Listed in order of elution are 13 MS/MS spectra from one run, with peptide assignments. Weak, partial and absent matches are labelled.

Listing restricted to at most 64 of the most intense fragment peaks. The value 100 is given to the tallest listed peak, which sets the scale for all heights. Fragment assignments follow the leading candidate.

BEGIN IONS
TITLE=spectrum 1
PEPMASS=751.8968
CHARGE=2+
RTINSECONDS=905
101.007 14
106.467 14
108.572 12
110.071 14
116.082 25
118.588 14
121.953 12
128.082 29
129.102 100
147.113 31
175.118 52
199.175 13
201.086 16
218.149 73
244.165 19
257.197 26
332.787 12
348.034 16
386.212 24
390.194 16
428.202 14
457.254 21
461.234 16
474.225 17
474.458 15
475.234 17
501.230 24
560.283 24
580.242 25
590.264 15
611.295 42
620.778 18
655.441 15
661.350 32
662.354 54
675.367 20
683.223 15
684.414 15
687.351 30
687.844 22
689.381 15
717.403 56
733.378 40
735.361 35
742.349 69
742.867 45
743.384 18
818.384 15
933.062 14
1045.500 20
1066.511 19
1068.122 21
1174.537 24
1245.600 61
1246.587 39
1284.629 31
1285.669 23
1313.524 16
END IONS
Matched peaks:
147.113,y1+ +K
218.149,y2+ +A
390.194,y4+ +GD
461.234,y5+ +A
818.384,y8+ +VEE
1045.500,y10+ +VQ
1174.537,y11+ +E
1245.600,y12+ +A
687.351,y13++ +K
257.197,b2+ +KK
684.414,b6+
1284.629,b12+
129.102,y1-H2O+
Potential peptides:
1. KKAEVQVEEAGDAK with an M+1 precursor - 99%
PTMs: none
Protein match: AAA+ ATPase domain-containing protein (AXG93_4201s1410, A0A176WAZ9)
Protein's organism: Marchantia polymorpha
Measured neutral mass: 1501.779 Da (M+1 peak)
Stretches of unproven order: V5-Q6, V7-E9, G11-D12

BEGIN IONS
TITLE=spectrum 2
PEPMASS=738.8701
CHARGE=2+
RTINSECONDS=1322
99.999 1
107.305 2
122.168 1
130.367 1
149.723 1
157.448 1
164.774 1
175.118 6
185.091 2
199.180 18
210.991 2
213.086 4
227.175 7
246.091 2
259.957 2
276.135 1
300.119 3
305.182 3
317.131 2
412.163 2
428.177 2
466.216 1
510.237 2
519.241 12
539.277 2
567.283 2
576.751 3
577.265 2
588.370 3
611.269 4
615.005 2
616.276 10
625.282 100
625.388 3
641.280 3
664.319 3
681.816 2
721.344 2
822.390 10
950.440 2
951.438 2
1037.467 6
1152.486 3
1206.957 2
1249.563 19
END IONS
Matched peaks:
175.118,y1+ +R
664.319,y5+
822.390,y7+ +GT
950.440,y8+ +Q
1037.467,y9+ +S
519.241,y9++
1152.486,y10+ +D
576.751,y10++
1249.563,y11+ +P
625.282,y11++
681.816,y12++ +I
227.175,b2+ +LI
510.237,y9-H2O++
616.276,y11-H2O++
199.180,a2+
185.091,int PD-CO
213.086,int PD
300.119,int PDS
428.177,int PDSQ
951.438,y8+ iso1
Potential peptides:
1. LIPDSQGTSC(+57.02)NKR with an M+1 precursor - 99%
PTMs: carbamidomethylation on C10
Protein match: Sucrose synthase (MARPO_0122s0057, A0A2R6W9W3)
Protein's organism: Marchantia polymorpha
Measured neutral mass: 1475.726 Da (M+1 peak)
Stretches of unproven order: G7-T8, S9-K12

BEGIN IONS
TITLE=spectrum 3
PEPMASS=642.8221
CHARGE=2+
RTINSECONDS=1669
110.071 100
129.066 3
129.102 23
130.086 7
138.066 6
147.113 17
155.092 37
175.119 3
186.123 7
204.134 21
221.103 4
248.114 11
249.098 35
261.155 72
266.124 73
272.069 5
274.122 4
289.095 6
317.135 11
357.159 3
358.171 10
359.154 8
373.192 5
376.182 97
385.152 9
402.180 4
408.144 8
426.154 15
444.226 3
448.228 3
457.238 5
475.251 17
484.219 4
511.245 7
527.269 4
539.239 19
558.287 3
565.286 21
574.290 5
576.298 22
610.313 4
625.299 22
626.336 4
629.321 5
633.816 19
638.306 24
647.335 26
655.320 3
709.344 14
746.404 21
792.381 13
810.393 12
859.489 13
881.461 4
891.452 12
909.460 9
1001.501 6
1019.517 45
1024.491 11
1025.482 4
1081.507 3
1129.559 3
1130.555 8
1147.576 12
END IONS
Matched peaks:
147.113,y1+ +K
204.134,y2+ +G
261.155,y3+ +G
376.182,y4+ +N(+0.98)
475.251,y5+ +V
576.298,y6+ +T
647.335,y7+ +A
746.404,y8+ +V
859.489,y9+ +I
1019.517,y10+ +C(+57.02)
1147.576,y11+ +Q
574.290,y11++
266.124,b2+ +HQ
426.154,b3+ +C(+57.02)
539.239,b4+ +I
638.306,b5+ +V
709.344,b6+ +A
810.393,b7+ +T
909.460,b8+ +V
1024.491,b9+ +N(+0.98)
1081.507,b10+ +G
129.102,y1-H2O+
130.086,y1-NH3+
186.123,y2-H2O+
358.171,y4-H2O+
359.154,y4-NH3+
558.287,y6-H2O+
629.321,y7-H2O+
1001.501,y10-H2O+
1129.559,y11-H2O+
1130.555,y11-NH3+
565.286,y11-H2O++
248.114,b2-H2O+
249.098,b2-NH3+
408.144,b3-H2O+
792.381,b7-H2O+
891.452,b8-H2O+
511.245,a4+
610.313,a5+
881.461,a8+
633.816,parent-H2O++
274.122,int C(+57.02)I
289.095,int QC(+57.02)
373.192,int C(+57.02)IV
402.180,int QC(+57.02)I
444.226,int C(+57.02)IVA
110.071,immonium H
Potential peptides:
1. HQC(+57.02)IVATVN(+0.98)GGK - 99%
PTMs: carbamidomethylation on C3 and deamidation on N9
Protein match: 23 kDa subunit of oxygen evolving system of photosystem II (AXG93_509s1070, A0A176WBP4)
Protein's organism: Marchantia polymorpha
Measured neutral mass: 1283.630 Da
Stretches of unproven order: none

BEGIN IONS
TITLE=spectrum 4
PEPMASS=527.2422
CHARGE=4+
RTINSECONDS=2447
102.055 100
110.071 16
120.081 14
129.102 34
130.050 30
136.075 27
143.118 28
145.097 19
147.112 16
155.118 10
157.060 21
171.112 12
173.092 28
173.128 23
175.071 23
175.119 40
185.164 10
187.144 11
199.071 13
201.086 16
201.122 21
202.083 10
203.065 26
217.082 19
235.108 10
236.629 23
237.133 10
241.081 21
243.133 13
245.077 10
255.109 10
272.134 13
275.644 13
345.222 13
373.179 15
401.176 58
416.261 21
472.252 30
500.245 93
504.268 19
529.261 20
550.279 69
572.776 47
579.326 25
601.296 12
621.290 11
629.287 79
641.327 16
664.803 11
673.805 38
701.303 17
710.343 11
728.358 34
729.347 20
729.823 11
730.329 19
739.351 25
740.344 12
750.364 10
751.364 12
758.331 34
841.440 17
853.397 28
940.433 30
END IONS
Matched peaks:
504.268,y4+
641.327,y5+ +H
728.358,y6+ +S
841.440,y7+ +I
529.261,y9++ +SE
572.776,y10++ +S
673.805,y12++ +SD
272.134,b2+ +DR
401.176,b3+ +E
500.245,b4+ +V
629.287,b5+ +E
758.331,b6+ +E
243.133,y2-H2O+
710.343,y6-H2O+
621.290,y11-H2O++
664.803,y12-H2O++
255.109,b2-NH3+
373.179,a3+
472.252,a4+
601.296,a5+
102.055,immonium E
110.071,immonium H
Potential peptides:
1. DREVEESDSSEISHKDEL with an M+2 precursor - 99%
PTMs: none
Measured neutral mass: 2104.940 Da (M+2 peak)
Stretches of unproven order: D1-R2, S7-D8, S10-E11, K15-L18

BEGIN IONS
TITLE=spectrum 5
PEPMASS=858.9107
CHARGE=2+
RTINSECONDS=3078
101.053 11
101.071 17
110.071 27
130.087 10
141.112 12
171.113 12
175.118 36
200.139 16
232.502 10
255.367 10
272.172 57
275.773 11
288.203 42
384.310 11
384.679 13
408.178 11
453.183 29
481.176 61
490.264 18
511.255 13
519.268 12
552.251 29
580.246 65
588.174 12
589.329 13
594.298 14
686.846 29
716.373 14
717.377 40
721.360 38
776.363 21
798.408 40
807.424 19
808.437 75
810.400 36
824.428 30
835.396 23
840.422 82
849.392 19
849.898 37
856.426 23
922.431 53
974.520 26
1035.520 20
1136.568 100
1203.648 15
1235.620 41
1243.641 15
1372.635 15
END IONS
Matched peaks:
175.118,y1+ +R
721.360,y6+
835.396,y7+ +N
922.431,y8+ +S
1035.520,y9+ +L
1136.568,y10+ +T
1235.620,y11+ +V
686.846,y12++ +H
481.176,b5+
580.246,b6+ +V
776.363,b8-H2O+
453.183,a5+
552.251,a6+
849.392,parent-H2O++
849.898,parent-NH3++
110.071,immonium H
Potential peptides:
1. GGNDHVTLSNPTNFSR with an M+1 precursor - 99%
PTMs: none
Protein match: CTLH domain-containing protein (AXG93_392s1340, A0A176WRY7)
Protein's organism: Marchantia polymorpha
Measured neutral mass: 1715.807 Da (M+1 peak)
Stretches of unproven order: G1-D4, P11-S15

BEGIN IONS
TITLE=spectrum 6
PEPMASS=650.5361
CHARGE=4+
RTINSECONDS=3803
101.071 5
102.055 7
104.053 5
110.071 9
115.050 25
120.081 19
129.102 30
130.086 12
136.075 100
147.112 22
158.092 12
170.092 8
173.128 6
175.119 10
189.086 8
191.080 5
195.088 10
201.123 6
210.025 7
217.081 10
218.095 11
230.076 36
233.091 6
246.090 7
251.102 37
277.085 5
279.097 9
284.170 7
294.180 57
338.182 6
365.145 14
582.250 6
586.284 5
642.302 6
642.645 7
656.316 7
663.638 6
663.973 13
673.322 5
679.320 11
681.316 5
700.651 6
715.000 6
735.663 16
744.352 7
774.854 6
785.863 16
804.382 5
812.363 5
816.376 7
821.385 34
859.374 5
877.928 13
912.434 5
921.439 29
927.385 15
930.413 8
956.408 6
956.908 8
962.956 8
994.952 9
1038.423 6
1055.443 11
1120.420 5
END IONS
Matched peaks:
147.112,y1+ +K
294.180,y2+ +F
673.322,y5+ +TYD
744.352,y6+ +A
859.374,y7+ +D
930.413,y8+ +A
785.863,y13++
821.385,y14++ +A
877.928,y15++ +L
921.439,y16++ +S
994.952,y17++ +M(+15.99)
663.638,y17+++
735.663,y19+++ +SE
115.050,b2+ +GG
230.076,b3+ +D
927.385,b17++
129.102,y1-H2O+
130.086,y1-NH3+
812.363,y14-H2O++
912.434,y16-H2O++
962.956,y17-CH4SO++
173.128,int SL-CO
189.086,int SE-CO
201.123,int SL
217.081,int SE
233.091,int YS-H2O
251.102,int YS
277.085,int EM(+15.99)
279.097,int DY
102.055,immonium E
104.053,immonium M
110.071,immonium H
120.081,immonium F
136.075,immonium Y
663.973,y17+++ iso1
Potential peptides:
1. GGDYSEM(+15.99)SLAYRPSHADATYDFK with an M+2 precursor - 99%
PTMs: oxidation on M7
Protein match: Chorismate synthase (AXG93_1154s1170, A0A176WSY8)
Protein's organism: Marchantia polymorpha
Measured neutral mass: 2598.115 Da (M+2 peak)
Stretches of unproven order: S5-E6, Y11-H15, T19-D21

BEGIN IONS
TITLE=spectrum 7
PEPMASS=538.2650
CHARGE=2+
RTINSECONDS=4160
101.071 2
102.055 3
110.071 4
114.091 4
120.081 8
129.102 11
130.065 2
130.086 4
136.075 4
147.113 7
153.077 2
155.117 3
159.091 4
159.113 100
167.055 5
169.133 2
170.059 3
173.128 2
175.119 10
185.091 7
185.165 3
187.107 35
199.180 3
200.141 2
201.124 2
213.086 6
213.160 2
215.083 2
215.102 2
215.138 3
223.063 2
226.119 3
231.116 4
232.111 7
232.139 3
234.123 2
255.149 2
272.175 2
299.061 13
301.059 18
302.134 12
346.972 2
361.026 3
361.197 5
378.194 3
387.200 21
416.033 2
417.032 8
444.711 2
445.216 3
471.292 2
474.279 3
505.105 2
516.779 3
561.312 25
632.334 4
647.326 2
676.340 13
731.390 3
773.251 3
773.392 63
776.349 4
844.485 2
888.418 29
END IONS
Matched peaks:
175.119,y1+ +R
361.197,y2+ +W
474.279,y3+ +L
561.312,y4+ +S
676.340,y5+ +D
773.392,y6+ +P
387.200,y6++
888.418,y7+ +D
444.711,y7++
187.107,b2+ +SV
302.134,b3+ +D
378.194,y6-H2O++
159.113,a2+
173.128,int SL-CO
185.091,int DP-CO
201.124,int SL
213.086,int DP
215.102,int VD
159.091,immonium W
445.216,y7++ iso1
Potential peptides:
1. SVDPDSLWR with an M+1 precursor - 99%
PTMs: none
Measured neutral mass: 1074.515 Da (M+1 peak)
Stretches of unproven order: S1-V2

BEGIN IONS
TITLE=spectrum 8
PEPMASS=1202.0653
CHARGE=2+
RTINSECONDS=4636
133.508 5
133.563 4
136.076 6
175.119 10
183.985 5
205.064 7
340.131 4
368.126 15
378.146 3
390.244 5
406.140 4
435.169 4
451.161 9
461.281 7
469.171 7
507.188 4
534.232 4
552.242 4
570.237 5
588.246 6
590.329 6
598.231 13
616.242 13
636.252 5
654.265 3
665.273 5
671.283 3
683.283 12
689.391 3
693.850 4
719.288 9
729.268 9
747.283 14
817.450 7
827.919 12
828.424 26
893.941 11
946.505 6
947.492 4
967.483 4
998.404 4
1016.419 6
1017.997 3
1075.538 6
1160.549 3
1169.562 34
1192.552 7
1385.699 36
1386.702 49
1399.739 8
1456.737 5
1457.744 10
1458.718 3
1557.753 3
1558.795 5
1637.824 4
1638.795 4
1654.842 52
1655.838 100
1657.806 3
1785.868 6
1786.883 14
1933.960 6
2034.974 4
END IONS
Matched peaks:
175.119,y1+ +R
390.244,y3+ +SK
461.281,y4+ +A
590.329,y5+ +E
689.391,y6+ +V
817.450,y8+ +GA
1075.538,y10+ +EE
1385.699,y13+ +PNV
1456.737,y14+ +A
1654.842,y16+ +PT
827.919,y16++
1785.868,y17+ +M
205.064,b2+ +M(+15.99)G
368.126,b3+ +Y
469.171,b4+ +T
616.242,b5+ +F
747.283,b6+ +M
1016.419,b9+ +PTA
451.161,b4-H2O+
552.242,b5-CH4SO+
598.231,b5-H2O+
683.283,b6-CH4SO+
729.268,b6-H2O+
998.404,b9-H2O+
340.131,a3+
588.246,a5+
719.288,a6+
1192.552,parent-NH3++
136.076,immonium Y
828.424,y16++ iso1
1386.702,y13+ iso1
1457.744,y14+ iso1
1655.838,y16+ iso1
1786.883,y17+ iso1
Potential peptides:
1. M(+15.99)GYTFMPTAPNVEEGAVEASKR with an M+2 precursor - 85%
2. M(+15.99)GYTFMPTAPN(+0.98)VEEGAVEASKR with an M+1 precursor - 10%
The 1 Da shift has two readings: isotope or deamidation.
PTMs: oxidation on M1
Measured neutral mass: 2402.116 Da (M+2 peak)
Stretches of unproven order: M1-G2, P7-T8, P10-V12, G15-A16, S20-K21

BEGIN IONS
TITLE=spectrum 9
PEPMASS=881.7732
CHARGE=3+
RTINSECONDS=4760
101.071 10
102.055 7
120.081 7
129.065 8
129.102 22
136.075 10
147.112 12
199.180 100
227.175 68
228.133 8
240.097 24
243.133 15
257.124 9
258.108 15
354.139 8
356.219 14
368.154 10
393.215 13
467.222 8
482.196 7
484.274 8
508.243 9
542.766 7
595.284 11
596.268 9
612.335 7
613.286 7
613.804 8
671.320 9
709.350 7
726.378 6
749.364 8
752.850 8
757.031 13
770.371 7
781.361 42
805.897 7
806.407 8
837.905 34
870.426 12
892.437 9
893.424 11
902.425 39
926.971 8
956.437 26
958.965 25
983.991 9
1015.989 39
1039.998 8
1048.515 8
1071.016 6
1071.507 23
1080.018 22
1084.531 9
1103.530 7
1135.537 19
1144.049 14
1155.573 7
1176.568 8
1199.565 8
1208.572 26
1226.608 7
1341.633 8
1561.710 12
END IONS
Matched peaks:
147.112,y1+ +K
393.215,y3+ +M(+15.99)V
508.243,y4+ +D
770.371,y6+ +YV
956.437,y8+ +GE
1084.531,y9+ +K
542.766,y9++
1155.573,y10+ +A
1226.608,y11+ +A
613.804,y11++
1341.633,y12+ +D
671.320,y12++
752.850,y13++ +Y
1561.710,y14+ +G
781.361,y14++
837.905,y15++ +I
902.425,y16++ +E
958.965,y17++ +L
1015.989,y18++ +N
1080.018,y19++ +Q
1144.049,y20++ +Q
1208.572,y21++ +E
227.175,b2+ +LL
356.219,b3+ +E
484.274,b4+ +Q
612.335,b5+ +Q
726.378,b6+ +N
129.102,y1-H2O+
892.437,y8-CH4SO+
749.364,y14-CH4SO++
870.426,y16-CH4SO++
893.424,y16-H2O++
926.971,y17-CH4SO++
983.991,y18-CH4SO++
1071.016,y19-H2O++
1071.507,y19-NH3++
1135.537,y20-NH3++
1176.568,y21-CH4SO++
1199.565,y21-H2O++
709.350,b6-NH3+
199.180,a2+
228.133,int NL
240.097,int EQ-H2O
243.133,int LE
257.124,int QQ
258.108,int EQ
101.071,immonium Q
102.055,immonium E
136.075,immonium Y
Potential peptides:
1. LLEQQNLEIGYDAAKGEYVDM(+15.99)VK with an M+1 precursor - 99%
PTMs: oxidation on M21
Measured neutral mass: 2642.298 Da (M+1 peak)
Stretches of unproven order: G16-E17, Y18-V19, M21-V22

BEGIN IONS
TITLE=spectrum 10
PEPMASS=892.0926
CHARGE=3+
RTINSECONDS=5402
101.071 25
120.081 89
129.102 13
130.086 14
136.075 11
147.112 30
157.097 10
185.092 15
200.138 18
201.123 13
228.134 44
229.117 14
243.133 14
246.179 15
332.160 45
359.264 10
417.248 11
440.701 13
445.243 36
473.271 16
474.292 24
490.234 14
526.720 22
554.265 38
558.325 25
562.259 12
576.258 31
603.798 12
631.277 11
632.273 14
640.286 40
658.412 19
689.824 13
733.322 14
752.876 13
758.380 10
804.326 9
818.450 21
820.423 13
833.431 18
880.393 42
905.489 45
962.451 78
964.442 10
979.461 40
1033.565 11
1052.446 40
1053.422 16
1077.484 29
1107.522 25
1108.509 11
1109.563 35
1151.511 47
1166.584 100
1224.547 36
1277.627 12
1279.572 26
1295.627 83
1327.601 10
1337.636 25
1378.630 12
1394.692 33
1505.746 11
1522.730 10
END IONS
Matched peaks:
147.112,y1+ +K
246.179,y2+ +V
359.264,y3+ +L
474.292,y4+ +D
658.412,y6+ +AL
818.450,y7+ +C(+57.02)
1109.563,y10+ +GFS
1166.584,y11+ +G
1295.627,y12+ +E
1394.692,y13+ +V
804.326,b8+
1052.446,b10+ +TF
526.720,b10++
1151.511,b11+ +V
576.258,b11++
1279.572,b12+ +Q
640.286,b12++
1378.630,b13+ +V
689.824,b13++
129.102,y1-H2O+
130.086,y1-NH3+
1277.627,y12-H2O+
752.876,y14-H2O++
631.277,b12-H2O++
200.138,int VQ-CO
201.123,int VE-CO
228.134,int VQ
229.117,int VE
632.273,int PPHGQD
101.071,immonium Q
120.081,immonium F
Potential peptides:
1. GDPPHGQDTFVQVEGGFSC(+57.02)ALDLVK with an M+1 precursor - 99%
PTMs: carbamidomethylation on C19
Protein match: methylenetetrahydrofolate reductase (NADH) (AXG93_544s1010, A0A176VGK9)
Protein's organism: Marchantia polymorpha
Measured neutral mass: 2673.256 Da (M+1 peak)
Stretches of unproven order: G1-D8, T9-F10, G16-S18, A20-L21

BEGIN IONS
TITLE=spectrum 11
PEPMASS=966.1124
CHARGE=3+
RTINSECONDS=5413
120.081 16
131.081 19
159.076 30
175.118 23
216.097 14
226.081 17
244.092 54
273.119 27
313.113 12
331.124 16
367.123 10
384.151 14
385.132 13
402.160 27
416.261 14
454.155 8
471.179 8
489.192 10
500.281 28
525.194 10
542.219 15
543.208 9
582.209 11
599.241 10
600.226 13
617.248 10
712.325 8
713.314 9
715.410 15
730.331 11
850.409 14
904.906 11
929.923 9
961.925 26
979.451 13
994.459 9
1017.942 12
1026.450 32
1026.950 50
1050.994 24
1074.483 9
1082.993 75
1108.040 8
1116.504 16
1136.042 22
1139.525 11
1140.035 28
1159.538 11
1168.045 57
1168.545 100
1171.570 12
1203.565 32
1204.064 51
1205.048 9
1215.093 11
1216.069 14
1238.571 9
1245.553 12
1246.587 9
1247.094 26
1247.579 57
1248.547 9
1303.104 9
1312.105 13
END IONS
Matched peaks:
175.118,y1+ +R
416.261,y3+ +LQ
850.409,y7+
979.451,y8+ +E
1116.504,y9+ +H
1245.553,y10+ +E
904.906,y15++
961.925,y16++ +N
1026.450,y17++ +E
1082.993,y18++ +L
1139.525,y19++ +I
1168.045,y20++ +G
1203.565,y21++ +A
1247.094,y22++ +S
159.076,b2+ +SA
273.119,b3+ +N
402.160,b4+ +E
489.192,b5+ +S
617.248,b7+ +AG
730.331,b8+ +I
929.923,y16-CH4SO++
1017.942,y17-NH3++
1050.994,y18-CH4SO++
1074.483,y18-NH3++
1136.042,y20-CH4SO++
1159.538,y20-NH3++
1171.570,y21-CH4SO++
1238.571,y22-NH3++
1303.104,y23-NH3++
384.151,b4-H2O+
385.132,b4-NH3+
471.179,b5-H2O+
542.219,b6-H2O+
543.208,b6-NH3+
599.241,b7-H2O+
600.226,b7-NH3+
712.325,b8-H2O+
713.314,b8-NH3+
131.081,a2+
216.097,int SAG
226.081,int NE-H2O
244.092,int NE
313.113,int NES-H2O
331.124,int NES
120.081,immonium F
1026.950,y17++ iso1
1140.035,y19++ iso1
1168.545,y20++ iso1
1204.064,y21++ iso1
Potential peptides:
1. SANESAGILENSFSELEHESM(+15.99)AELQR with an M+2 precursor - 99%
PTMs: oxidation on M21
Protein match: Glycosyltransferase (AXG93_4295s1420, A0A176WAP4)
Protein's organism: Marchantia polymorpha
Measured neutral mass: 2895.315 Da (M+2 peak)
Stretches of unproven order: S1-A2, S12-L16, S20-E23, L24-Q25

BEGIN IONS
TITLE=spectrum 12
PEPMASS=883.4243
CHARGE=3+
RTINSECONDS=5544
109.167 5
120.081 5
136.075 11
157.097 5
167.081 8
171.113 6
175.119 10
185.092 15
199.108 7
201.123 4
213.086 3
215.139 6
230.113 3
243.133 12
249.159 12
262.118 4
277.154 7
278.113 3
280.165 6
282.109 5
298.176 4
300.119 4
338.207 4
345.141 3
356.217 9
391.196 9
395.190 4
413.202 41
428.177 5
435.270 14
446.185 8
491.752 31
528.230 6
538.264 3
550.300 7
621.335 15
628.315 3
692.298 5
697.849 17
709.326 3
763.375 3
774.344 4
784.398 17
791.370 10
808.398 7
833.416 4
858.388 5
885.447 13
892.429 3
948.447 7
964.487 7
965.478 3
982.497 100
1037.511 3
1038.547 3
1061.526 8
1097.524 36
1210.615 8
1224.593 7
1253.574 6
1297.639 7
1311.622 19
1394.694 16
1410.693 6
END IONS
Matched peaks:
175.119,y1+ +R
435.270,y3+ +FL
550.300,y4+ +D
621.335,y5+ +A
784.398,y6+ +Y
885.447,y7+ +T
982.497,y8+ +P
491.752,y8++
1097.524,y9+ +D
1210.615,y10+ +L
1297.639,y11+ +S
1394.694,y12+ +P
697.849,y12++
277.154,b2+ +LY
391.196,b3+ +N
538.264,b4+ +F
709.326,b6+ +NG
808.398,b7+ +V
1037.511,b10+ +TGA
1253.574,b12+ +TD
964.487,y8-H2O+
965.478,y8-NH3+
692.298,b6-NH3+
791.370,b7-NH3+
948.447,b9-H2O+
249.159,a2+
157.097,int GV
167.081,int PS-H2O
171.113,int PT-CO
185.092,int PS
199.108,int PT
201.123,int VT
213.086,int DP
230.113,int TGA
262.118,int NF
278.113,int YN
280.165,int PSL-H2O
282.109,int DPS-H2O
298.176,int PSL
300.119,int DPS
345.141,int GATD
413.202,int DPSL
120.081,immonium F
136.075,immonium Y
Potential peptides:
1. LYNFNGVTGATDPSLDPTYADFLR with an M+1 precursor - 99%
PTMs: none
Measured neutral mass: 2647.251 Da (M+1 peak)
Stretches of unproven order: L1-Y2, N5-G6, T8-A10, T11-D12, F22-L23

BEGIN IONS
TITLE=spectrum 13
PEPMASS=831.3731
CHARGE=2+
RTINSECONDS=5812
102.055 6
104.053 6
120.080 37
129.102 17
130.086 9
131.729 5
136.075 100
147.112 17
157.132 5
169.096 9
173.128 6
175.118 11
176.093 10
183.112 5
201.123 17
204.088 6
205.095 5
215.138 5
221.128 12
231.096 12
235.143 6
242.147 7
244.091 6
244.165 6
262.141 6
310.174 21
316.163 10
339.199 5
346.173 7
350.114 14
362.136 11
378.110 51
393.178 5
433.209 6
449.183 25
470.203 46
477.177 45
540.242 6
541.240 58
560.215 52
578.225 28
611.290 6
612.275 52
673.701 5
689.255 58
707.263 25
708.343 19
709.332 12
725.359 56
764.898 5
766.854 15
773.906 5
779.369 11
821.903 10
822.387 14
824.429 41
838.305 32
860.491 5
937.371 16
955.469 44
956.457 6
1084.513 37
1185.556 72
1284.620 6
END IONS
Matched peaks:
147.112,y1+ +K
310.174,y2+ +Y
470.203,y3+ +C(+57.02)
541.240,y4+ +A
612.275,y5+ +A
725.359,y6+ +L
824.429,y7+ +V
955.469,y8+ +M
1084.513,y9+ +E
1185.556,y10+ +T
1284.620,y11+ +V
378.110,b3+ +C(+39.99)AY
477.177,b4+ +V
578.225,b5+ +T
707.263,b6+ +E
838.305,b7+ +M
937.371,b8+ +V
129.102,y1-H2O+
130.086,y1-NH3+
560.215,b5-H2O+
689.255,b6-H2O+
350.114,a3+
449.183,a4+
173.128,int VT-CO
183.112,int VT-H2O
201.123,int VT
231.096,int TE
362.136,int TEM
102.055,immonium E
104.053,immonium M
136.075,immonium Y
Potential peptides:
1. C(+39.99)AYVTEMVLAAC(+57.02)YK - 70%
2. none of these - 30%
Measured neutral mass: 1660.732 Da

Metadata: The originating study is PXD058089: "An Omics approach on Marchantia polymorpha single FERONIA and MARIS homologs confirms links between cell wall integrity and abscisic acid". The sample was sourced from Marchantia polymorpha. Protein digestion was performed with trypsin. Instrument and fragmentation method: Q Exactive Plus, HCD.